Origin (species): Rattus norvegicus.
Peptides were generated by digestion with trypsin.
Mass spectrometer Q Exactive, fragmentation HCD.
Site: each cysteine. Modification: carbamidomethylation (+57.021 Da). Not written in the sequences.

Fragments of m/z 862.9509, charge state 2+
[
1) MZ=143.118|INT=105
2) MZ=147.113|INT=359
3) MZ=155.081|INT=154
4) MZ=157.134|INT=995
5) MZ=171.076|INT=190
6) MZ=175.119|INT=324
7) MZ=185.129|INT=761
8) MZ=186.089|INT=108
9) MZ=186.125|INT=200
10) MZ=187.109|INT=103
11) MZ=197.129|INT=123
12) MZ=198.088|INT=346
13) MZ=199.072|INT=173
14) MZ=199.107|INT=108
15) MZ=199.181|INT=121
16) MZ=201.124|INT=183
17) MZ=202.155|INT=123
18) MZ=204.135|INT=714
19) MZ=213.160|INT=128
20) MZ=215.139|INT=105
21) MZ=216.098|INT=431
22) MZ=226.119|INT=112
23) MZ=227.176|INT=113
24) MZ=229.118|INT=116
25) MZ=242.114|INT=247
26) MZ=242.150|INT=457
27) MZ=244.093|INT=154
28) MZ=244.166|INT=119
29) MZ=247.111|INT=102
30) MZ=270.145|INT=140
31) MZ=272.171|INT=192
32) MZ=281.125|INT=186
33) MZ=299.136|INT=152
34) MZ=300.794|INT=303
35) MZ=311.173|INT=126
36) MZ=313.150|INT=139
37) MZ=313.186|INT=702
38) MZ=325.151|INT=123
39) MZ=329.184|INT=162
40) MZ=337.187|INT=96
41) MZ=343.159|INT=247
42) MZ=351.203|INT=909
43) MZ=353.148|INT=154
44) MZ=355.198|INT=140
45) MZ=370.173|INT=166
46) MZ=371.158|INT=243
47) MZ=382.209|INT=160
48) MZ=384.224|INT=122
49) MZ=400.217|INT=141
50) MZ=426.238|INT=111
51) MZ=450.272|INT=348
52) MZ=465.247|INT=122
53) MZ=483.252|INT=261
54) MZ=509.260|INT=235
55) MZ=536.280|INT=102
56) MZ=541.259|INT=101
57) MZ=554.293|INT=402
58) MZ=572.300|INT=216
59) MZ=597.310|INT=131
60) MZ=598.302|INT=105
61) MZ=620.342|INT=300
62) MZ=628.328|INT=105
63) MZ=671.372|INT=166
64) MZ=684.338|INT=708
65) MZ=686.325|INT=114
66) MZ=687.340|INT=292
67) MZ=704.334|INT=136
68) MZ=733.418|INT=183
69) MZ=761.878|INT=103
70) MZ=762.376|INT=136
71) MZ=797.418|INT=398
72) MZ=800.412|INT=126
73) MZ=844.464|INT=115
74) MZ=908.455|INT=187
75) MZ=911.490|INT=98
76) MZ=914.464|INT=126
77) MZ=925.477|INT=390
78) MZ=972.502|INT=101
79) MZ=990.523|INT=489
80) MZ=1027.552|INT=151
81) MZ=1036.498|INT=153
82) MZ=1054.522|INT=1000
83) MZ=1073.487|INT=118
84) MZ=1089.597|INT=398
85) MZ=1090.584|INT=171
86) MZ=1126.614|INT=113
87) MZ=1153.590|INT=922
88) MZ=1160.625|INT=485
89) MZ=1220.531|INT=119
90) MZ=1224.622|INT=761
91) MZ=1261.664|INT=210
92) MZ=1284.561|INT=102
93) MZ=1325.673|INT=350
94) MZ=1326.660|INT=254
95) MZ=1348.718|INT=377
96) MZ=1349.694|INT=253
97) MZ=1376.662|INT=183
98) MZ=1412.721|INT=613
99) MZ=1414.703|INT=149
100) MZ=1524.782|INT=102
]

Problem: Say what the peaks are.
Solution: 147.113 is y1 +K; 204.135 is y2 +G; 351.203 is y3 +F; 450.272 is y4 +V; 597.310 is y5 +M(ox); 684.338 is y6 +S; 797.418 is y7 +I; 925.477 is y8 +Q; 1054.522 is y9 +E; 1153.590 is y10 +V; 1224.622 is y11 +A; 1325.673 is y12 +T; 1412.721 is y13 +S; 185.129 is b2 +AL; 313.186 is b3 +Q; 400.217 is b4 +S; 572.300 is b6 +TA; 671.372 is b7 +V; 800.412 is b8 +E; 186.125 is y2-H2O; 187.109 is y2-NH3; 620.342 is y6-CH4SO; 733.418 is y7-CH4SO; 908.455 is y8-NH3; 990.523 is y9-CH4SO; 1036.498 is y9-H2O; 1089.597 is y10-CH4SO; 1160.625 is y11-CH4SO; 761.878 is y14-H2O 2+; 762.376 is y14-NH3 2+; 382.209 is b4-H2O; 483.252 is b5-H2O; 554.293 is b6-H2O; 157.134 is a2; 198.088 is internal QS-H2O; 201.124 is internal IS; 216.098 is internal QS; 229.118 is internal VE; 242.150 is internal LQ; 247.111 is internal M(ox)V; 311.173 is internal LQS-H2O; 329.184 is internal LQS

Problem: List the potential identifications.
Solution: ALQSTAVEQISM(ox)VFGK (prob. 99%)

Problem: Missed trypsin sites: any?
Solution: Zero missed sites.

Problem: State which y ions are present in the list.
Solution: y1, y2, y3, y4, y5, y6, y7, y8, y9, y10, y11, y12 and y13.

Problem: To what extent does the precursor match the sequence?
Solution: We calculate m/z 862.9480, so the error is +3.3 ppm.